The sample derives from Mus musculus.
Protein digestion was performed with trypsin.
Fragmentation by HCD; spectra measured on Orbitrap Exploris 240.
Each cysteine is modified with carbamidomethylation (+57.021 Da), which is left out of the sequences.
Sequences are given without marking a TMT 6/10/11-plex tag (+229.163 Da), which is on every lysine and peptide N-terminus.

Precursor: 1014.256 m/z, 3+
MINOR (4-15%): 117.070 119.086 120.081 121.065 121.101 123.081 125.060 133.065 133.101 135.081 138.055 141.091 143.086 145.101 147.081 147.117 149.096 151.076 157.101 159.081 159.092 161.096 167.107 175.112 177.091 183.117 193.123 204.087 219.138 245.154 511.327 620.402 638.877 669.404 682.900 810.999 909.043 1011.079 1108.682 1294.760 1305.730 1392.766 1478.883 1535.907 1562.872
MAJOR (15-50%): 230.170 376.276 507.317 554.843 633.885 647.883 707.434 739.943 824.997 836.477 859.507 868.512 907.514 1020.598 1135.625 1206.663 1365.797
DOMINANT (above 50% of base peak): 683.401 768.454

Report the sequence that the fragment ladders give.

For the precursor at m/z 1014.256 in charge state 3+, the neutral mass is 3039.746 Da.

y series, read from the C-terminus, beginning at water plus a proton (19.018):
y1 376.276: +357.258 = K(+229.16)
y2 507.317: +131.041 = M
y3 620.402: +113.085 = L/I
y4 707.434: +87.032 = S
y5 836.477: +129.043 = E
y6 907.514: +71.037 = A
y7 1020.598: +113.084 = L/I
y8 1135.625: +115.027 = D
y9 1206.663: +71.038 = A
y10 1305.730: +99.067 = V
y11 1392.766: +87.036 = S
y13 1562.872: +170.106 = a gap consistent with A + V, or G + L/I
Final y -> MH+: 1477.88 = unidentified residues

b ions: N-terminus first, starting mass one proton (1.007):
b? 1108.682: +1107.675 = unidentified residues
b? 1294.760: +186.078 = W
b? 1365.797: +71.037 = A
b? 1478.883: +113.086 = L/I
b? 1535.907: +57.024 = G

Joining the ladders at b 1535.907 and y 1392.766: 113.09 = L/I

Partial sequence: (1107.675 Da)WALGLSVADLAESLMK. Read L as L or I.

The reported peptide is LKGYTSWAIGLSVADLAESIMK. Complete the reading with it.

(+229.16)-LK(+229.16)GYTS weighs 1107.669, for the gap of 1107.675.
Whole peptide: calculated 3039.729 Da, measured 3039.746.

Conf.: 0.99
Peak identities:
376.276: y1
507.317: y2
620.402: y3
707.434: y4
836.477: y5
907.514: y6
1020.598: y7
1135.625: y8
1206.663: y9
1305.730: y10
1392.766: y11
1562.872: y13
511.327: b5^2+
1108.682: b6
554.843: b6^2+
1294.760: b7
647.883: b7^2+
1365.797: b8
683.401: b8^2+
1478.883: b9
739.943: b9^2+
1535.907: b10
768.454: b10^2+
824.997: b11^2+
868.512: b12^2+
1011.079: b15^2+
638.877: b7-H2O^2+
859.507: b12-H2O^2+
909.043: b13-H2O^2+
159.092: immonium W
230.170: tag ion